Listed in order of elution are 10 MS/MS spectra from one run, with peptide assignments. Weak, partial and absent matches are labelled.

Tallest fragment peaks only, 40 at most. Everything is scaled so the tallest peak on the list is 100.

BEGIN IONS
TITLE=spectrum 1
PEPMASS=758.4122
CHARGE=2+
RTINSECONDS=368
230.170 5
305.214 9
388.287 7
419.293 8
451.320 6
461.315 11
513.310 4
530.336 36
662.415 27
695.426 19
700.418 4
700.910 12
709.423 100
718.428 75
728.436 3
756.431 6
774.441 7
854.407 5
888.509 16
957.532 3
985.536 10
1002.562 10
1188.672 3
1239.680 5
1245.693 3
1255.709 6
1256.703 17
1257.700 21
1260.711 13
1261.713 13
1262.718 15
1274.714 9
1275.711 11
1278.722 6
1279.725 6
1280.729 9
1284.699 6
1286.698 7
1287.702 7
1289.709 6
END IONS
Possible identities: {"[TMTpro]-RS[Phospho]PEPNK[TMTpro]": "firm"}
Modifications: a TMTpro tag on the N-terminus, phosphorylation on S2 and a TMTpro tag on K7
Chemical formula: C50[13C]14H109N14[15N]4O21P
Order taken from the database: P3-E4, P5-N6
Explained peaks:
| m/z | ion |
|---|---|
| 305.214 | whole tag |
| 451.320 | y1 |
| 461.315 | b1 |
| 530.336 | b2-H3PO4 |
| 662.415 | y3 |
| 709.423 | parent-H3PO4^2 |
| 756.431 | b4-H3PO4 |
| 854.407 | b4 |
| 888.509 | y5 |
| 957.532 | y6-H3PO4 |

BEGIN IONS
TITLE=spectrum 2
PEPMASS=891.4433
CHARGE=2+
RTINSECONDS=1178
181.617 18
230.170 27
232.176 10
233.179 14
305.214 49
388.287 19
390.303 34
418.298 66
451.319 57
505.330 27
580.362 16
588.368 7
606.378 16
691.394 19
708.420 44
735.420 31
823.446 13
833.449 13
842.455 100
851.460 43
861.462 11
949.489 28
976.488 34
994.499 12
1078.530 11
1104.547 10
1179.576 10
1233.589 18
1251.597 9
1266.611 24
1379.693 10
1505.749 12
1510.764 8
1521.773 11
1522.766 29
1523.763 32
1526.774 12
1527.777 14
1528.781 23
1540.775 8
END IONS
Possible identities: {"[TMTpro]-LSTEGS[Phospho]DQEK[TMTpro]": "firm"}
Modifications: a TMTpro tag on the N-terminus, phosphorylation on S6 and a TMTpro tag on K10
Chemical formula: C59[13C]14H123N14[15N]4O30P
Order taken from the database: G5-S6
Explained peaks:
| m/z | ion |
|---|---|
| 305.214 | whole tag |
| 390.303 | a1 |
| 418.298 | b1 |
| 451.319 | y1 |
| 505.330 | b2 |
| 580.362 | y2 |
| 588.368 | b3-H2O |
| 606.378 | b3 |
| 691.394 | y3-NH3 |
| 708.420 | y3 |
| 735.420 | b4 |
| 823.446 | y4 |
| 842.455 | parent-H3PO4^2 |
| 861.462 | b6-H3PO4 |
| 949.489 | y6-H3PO4 |
| 976.488 | b7-H3PO4 |
| 1078.530 | y7-H3PO4 |
| 1104.547 | b8-H3PO4 |
| 1179.576 | y8-H3PO4 |
| 1233.589 | b9-H3PO4 |
| 1266.611 | y9-H3PO4 |

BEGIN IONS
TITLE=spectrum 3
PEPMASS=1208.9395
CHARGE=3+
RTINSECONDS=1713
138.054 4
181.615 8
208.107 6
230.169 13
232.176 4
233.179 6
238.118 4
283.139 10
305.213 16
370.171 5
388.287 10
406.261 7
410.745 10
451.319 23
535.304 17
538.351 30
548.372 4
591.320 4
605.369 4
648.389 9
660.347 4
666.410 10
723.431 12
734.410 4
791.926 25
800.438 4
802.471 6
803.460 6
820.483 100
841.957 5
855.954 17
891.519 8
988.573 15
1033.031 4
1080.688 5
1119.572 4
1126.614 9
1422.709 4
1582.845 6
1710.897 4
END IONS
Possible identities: {"[TMTpro]-TEIK[TMTpro]EEEDQPSTS[Phospho]ATQSSPAPGQSK[TMTpro]": "speculative", "[TMTpro]-TEIK[TMTpro]EEEDQPS[Phospho]TSATQSSPAPGQSK[TMTpro]": "speculative", "[TMTpro]-TEIK[TMTpro]EEEDQPSTSATQSS[Phospho]PAPGQSK[TMTpro]": "speculative", "[TMTpro]-TEIK[TMTpro]EEEDQPST[Phospho]SATQSSPAPGQSK[TMTpro]": "speculative"}
These differ only in where the modification sits.
Explained peaks under the best match:
| m/z | ion |
|---|---|
| 283.139 | internal PGQ |
| 305.213 | whole tag |
| 370.171 | internal PGQS |
| 406.261 | b1 |
| 410.745 | y5^2 |
| 451.319 | y1 |
| 535.304 | b2 |
| 538.351 | y2 |
| 605.369 | b5^2 |
| 648.389 | b3 |
| 666.410 | y3 |
| 723.431 | y4 |
| 734.410 | b7^2 |
| 791.926 | b8^2 |
| 802.471 | y5-H2O |
| 803.460 | y5-NH3 |
| 820.483 | y5 |
| 855.954 | b9^2 |
| 891.519 | y6 |
| 988.573 | y7 |
| 1033.031 | b13-H3PO4^2 |
| 1080.688 | b4 |
| 1582.845 | b8 |
| 1710.897 | b9 |

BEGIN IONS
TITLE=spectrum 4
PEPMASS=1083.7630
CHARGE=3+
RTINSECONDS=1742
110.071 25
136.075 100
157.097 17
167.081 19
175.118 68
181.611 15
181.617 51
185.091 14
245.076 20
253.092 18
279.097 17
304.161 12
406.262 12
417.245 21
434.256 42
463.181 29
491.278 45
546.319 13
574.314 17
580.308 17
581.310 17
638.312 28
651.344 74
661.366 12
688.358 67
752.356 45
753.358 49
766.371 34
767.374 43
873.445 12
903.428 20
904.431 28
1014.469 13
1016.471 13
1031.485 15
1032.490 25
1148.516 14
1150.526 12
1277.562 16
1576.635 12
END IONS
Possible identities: {"[TMTpro]-EGM[Oxidation]NPS[Phospho]YDEYADSDEDQHDAYLER": "tentative", "[TMTpro]-EGM[Oxidation]NPSYDEYADS[Phospho]DEDQHDAYLER": "speculative", "[TMTpro]-EGM[Oxidation]NPSY[Phospho]DEYADSDEDQHDAYLER": "speculative", "[TMTpro]-EGM[Oxidation]NPSYDEY[Phospho]ADSDEDQHDAYLER": "speculative"}
These differ only in where the modification sits.
Explained peaks under the best match:
| m/z | ion |
|---|---|
| 110.071 | H immonium |
| 136.075 | Y immonium |
| 175.118 | y1 |
| 245.076 | internal DE |
| 253.092 | internal HD |
| 279.097 | internal YD |
| 304.161 | y2 |
| 406.262 | a1 |
| 417.245 | y3 |
| 434.256 | b1 |
| 491.278 | b2 |
| 574.314 | b3-CH4SO |
| 580.308 | y4 |
| 638.312 | b3 |
| 651.344 | y5 |
| 688.358 | b4-CH4SO |
| 752.356 | b4 |
| 766.371 | y6 |
| 903.428 | y7 |
| 1014.469 | y8-NH3 |
| 1031.485 | y8 |

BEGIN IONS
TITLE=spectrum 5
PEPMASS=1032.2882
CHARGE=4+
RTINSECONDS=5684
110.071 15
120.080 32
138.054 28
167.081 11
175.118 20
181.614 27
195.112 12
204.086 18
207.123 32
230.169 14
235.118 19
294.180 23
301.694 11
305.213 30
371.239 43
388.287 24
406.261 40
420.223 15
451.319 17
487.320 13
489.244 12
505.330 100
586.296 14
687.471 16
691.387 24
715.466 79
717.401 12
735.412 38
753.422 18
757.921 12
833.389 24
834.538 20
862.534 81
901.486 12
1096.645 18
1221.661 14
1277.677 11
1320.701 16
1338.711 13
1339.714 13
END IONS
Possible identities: {"[TMTpro]-TVPLFPHPPVPS[Phospho]LSTSESK[TMTpro]PPPQPSPPTS[Phospho]PVR": "speculative", "[TMTpro]-TVPLFPHPPVPSLS[Phospho]TSESK[TMTpro]PPPQPSPPTS[Phospho]PVR": "speculative", "[TMTpro]-TVPLFPHPPVPSLSTS[Phospho]ESK[TMTpro]PPPQPSPPTS[Phospho]PVR": "speculative", "[TMTpro]-TVPLFPHPPVPSLSTSES[Phospho]K[TMTpro]PPPQPSPPTS[Phospho]PVR": "speculative"}
These differ only in where the modification sits.
Explained peaks under the best match:
| m/z | ion |
|---|---|
| 110.071 | H immonium |
| 120.080 | F immonium |
| 175.118 | y1 |
| 195.112 | internal PP |
| 207.123 | internal PH-CO |
| 235.118 | internal PH |
| 294.180 | internal PPV |
| 305.213 | whole tag |
| 371.239 | y3 |
| 406.261 | b1 |
| 420.223 | internal PPPQ |
| 487.320 | b2-H2O |
| 505.330 | b2 |
| 687.471 | a4 |
| 715.466 | b4 |
| 735.412 | y7-H3PO4 |
| 833.389 | y7 |
| 834.538 | a5 |
| 862.534 | b5 |
| 1096.645 | b7 |
| 1338.711 | y13-H3PO4 |
| 1339.714 | y13-H3PO4+i |

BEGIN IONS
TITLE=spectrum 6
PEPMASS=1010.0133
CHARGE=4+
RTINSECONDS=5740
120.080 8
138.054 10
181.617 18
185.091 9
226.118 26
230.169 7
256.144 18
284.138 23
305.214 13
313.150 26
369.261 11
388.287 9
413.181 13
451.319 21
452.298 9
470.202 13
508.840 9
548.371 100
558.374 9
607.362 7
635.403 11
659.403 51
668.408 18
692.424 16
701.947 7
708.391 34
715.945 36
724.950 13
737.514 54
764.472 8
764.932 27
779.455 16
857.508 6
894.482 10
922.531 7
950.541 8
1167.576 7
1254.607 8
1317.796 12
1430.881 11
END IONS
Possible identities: {"[TMTpro]-K[TMTpro]PS[Phospho]LVSDLPWEGAAPQSPSFSGSEDSGSPK[TMTpro]": "firm"}
Modifications: a TMTpro tag on the N-terminus, a TMTpro tag on K1, phosphorylation on S3 and a TMTpro tag on K30
Chemical formula: C157[13C]21H278N37[15N]6O60P
Order taken from the database: P2-V5, S6-D7, P9-F20, G22-E24
Explained peaks:
| m/z | ion |
|---|---|
| 120.080 | F immonium |
| 185.091 | internal SP |
| 226.118 | internal PQ |
| 256.144 | internal PW-CO |
| 284.138 | internal PW |
| 305.214 | whole tag |
| 313.150 | internal PQS |
| 369.261 | b1^2 |
| 413.181 | internal PWE |
| 451.319 | y1 |
| 452.298 | b3-H3PO4^2 |
| 470.202 | internal PWEG |
| 508.840 | b4-H3PO4^2 |
| 548.371 | y2 |
| 558.374 | b5-H3PO4^2 |
| 607.362 | b5^2 |
| 635.403 | y3 |
| 659.403 | b7-H3PO4^2 |
| 692.424 | y4 |
| 708.391 | b7^2 |
| 715.945 | b8-H3PO4^2 |
| 737.514 | b1 |
| 764.472 | b9-H3PO4^2 |
| 764.932 | b8^2 |
| 779.455 | y5 |
| 857.508 | b10-H3PO4^2 |
| 894.482 | y6 |
| 950.541 | b12-H3PO4^2 |
| 1167.576 | y9 |
| 1254.607 | y10 |
| 1317.796 | b7-H3PO4 |
| 1430.881 | b8-H3PO4 |

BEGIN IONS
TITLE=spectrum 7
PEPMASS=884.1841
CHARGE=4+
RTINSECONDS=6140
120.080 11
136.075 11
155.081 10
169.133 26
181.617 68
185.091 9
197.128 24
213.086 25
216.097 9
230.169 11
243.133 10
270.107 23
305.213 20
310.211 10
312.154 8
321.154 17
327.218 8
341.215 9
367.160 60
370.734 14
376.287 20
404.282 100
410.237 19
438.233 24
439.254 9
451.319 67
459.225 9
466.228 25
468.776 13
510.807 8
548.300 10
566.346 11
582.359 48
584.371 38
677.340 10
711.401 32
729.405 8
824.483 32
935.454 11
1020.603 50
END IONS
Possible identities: {"[TMTpro]-VPT[Phospho]PS[Phospho]SVASAETNSQQPGPDVPVLEMK[TMTpro]": "speculative", "[TMTpro]-VPT[Phospho]PSS[Phospho]VASAETNSQQPGPDVPVLEMK[TMTpro]": "speculative", "[TMTpro]-VPT[Phospho]PSSVAS[Phospho]AETNSQQPGPDVPVLEMK[TMTpro]": "speculative", "[TMTpro]-VPT[Phospho]PSSVASAETNS[Phospho]QQPGPDVPVLEMK[TMTpro]": "speculative"}
These differ only in where the modification sits.
Explained peaks under the best match:
| m/z | ion |
|---|---|
| 155.081 | internal PG |
| 169.133 | internal VP-CO |
| 185.091 | internal PD-CO |
| 197.128 | internal VP |
| 213.086 | internal PD |
| 216.097 | internal TN |
| 243.133 | internal LE |
| 270.107 | internal GPD |
| 305.213 | whole tag |
| 310.211 | internal PVL |
| 312.154 | internal PDV |
| 367.160 | internal PGPD |
| 376.287 | a1 |
| 404.282 | b1 |
| 439.254 | internal PVLE |
| 451.319 | y1 |
| 466.228 | internal PGPDV |
| 510.807 | y6^2 |
| 582.359 | y2 |
| 584.371 | b3-H3PO4 |
| 711.401 | y3 |
| 824.483 | y4 |
| 935.454 | b6-H3PO4 |
| 1020.603 | y6 |

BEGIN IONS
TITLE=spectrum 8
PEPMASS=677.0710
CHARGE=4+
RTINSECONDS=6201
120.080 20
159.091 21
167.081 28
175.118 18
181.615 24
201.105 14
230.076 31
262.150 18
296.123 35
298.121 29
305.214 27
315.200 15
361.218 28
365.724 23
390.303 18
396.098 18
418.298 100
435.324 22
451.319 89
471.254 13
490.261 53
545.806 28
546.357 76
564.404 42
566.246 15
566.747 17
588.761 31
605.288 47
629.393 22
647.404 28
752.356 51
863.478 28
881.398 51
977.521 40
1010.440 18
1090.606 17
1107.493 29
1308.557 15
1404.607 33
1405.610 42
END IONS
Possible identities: {"[TMTpro]-LQTTDNLLPMS[Phospho]PEEFDEVSR": "firm"}
Modifications: a TMTpro tag on the N-terminus and phosphorylation on S11
Chemical formula: C107[13C]7H183N26[15N]2O43PS
Order taken from the database: T4-D5, L8-S11
Explained peaks:
| m/z | ion |
|---|---|
| 120.080 | F immonium |
| 175.118 | y1 |
| 230.076 | internal DN |
| 262.150 | y2 |
| 305.214 | whole tag |
| 361.218 | y3 |
| 390.303 | a1 |
| 396.098 | internal PMS[Phospho] |
| 418.298 | b1 |
| 490.261 | y4 |
| 546.357 | b2 |
| 588.761 | y10-H3PO4^2 |
| 605.288 | y5 |
| 629.393 | b3-H2O |
| 647.404 | b3 |
| 752.356 | y6 |
| 863.478 | b5 |
| 881.398 | y7 |
| 977.521 | b6 |
| 1010.440 | y8 |
| 1090.606 | b7 |
| 1107.493 | y9 |
| 1404.607 | y12-H3PO4 |
| 1405.610 | y12-H3PO4+i |

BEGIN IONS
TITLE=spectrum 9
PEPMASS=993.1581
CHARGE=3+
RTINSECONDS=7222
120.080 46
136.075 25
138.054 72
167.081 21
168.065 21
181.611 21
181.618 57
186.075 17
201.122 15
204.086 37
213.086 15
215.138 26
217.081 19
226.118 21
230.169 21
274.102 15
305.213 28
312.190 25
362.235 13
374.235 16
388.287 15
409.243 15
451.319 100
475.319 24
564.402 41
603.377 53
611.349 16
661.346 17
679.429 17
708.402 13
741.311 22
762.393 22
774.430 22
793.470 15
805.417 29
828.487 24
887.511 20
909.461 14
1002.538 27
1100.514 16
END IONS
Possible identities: {"[TMTpro]-S[Phospho]EGTLIDLSEGFSETSFNDIK[TMTpro]": "fair", "[TMTpro]-SEGT[Phospho]LIDLSEGFSETSFNDIK[TMTpro]": "speculative"}
These differ only in where the modification sits.
Explained peaks under the best match:
| m/z | ion |
|---|---|
| 120.080 | F immonium |
| 274.102 | internal SEG |
| 305.213 | whole tag |
| 451.319 | y1 |
| 564.402 | y2 |
| 661.346 | b4-H3PO4 |
| 679.429 | y3 |
| 741.311 | b4-H2O |
| 774.430 | b5-H3PO4 |
| 793.470 | y4 |
| 887.511 | b6-H3PO4 |
| 1002.538 | b7-H3PO4 |
| 1100.514 | b7 |

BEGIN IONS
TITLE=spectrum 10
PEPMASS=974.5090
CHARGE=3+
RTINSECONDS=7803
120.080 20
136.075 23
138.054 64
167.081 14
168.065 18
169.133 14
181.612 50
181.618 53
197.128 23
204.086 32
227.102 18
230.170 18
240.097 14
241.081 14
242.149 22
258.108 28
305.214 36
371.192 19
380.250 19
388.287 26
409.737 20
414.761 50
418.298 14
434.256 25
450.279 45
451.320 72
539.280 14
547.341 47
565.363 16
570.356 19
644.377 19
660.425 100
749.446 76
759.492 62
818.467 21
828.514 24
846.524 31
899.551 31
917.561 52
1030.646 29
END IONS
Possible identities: {"[TMTpro]-ELLVSALQELESSTSNS[Phospho]PSNK[TMTpro]": "good"}
Modifications: a TMTpro tag on the N-terminus, phosphorylation on S17 and a TMTpro tag on K21
Chemical formula: C109[13C]14H208N27[15N]4O47P
Order taken from the database: Q8-S17, P18-S19
Explained peaks:
| m/z | ion |
|---|---|
| 240.097 | internal QE-H2O |
| 242.149 | internal LQ |
| 258.108 | internal QE |
| 305.214 | whole tag |
| 371.192 | internal LQE |
| 409.737 | y5-H3PO4^2 |
| 434.256 | b1 |
| 451.320 | y1 |
| 547.341 | b2 |
| 565.363 | y2 |
| 660.425 | b3 |
| 749.446 | y4 |
| 759.492 | b4 |
| 818.467 | y5-H3PO4 |
| 828.514 | b5-H2O |
| 846.524 | b5 |
| 899.551 | b6-H2O |
| 917.561 | b6 |
| 1030.646 | b7 |

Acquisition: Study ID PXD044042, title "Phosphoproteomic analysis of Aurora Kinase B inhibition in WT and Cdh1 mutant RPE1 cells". The sample was taken from Homo sapiens. Conditions of this sample: strain: RPE1; material: cells; tmt mix: wild type and Cdh1 mutant, barasertib and untreated. The proteins were cleaved with trypsin. Instrument: Orbitrap Eclipse, HCD.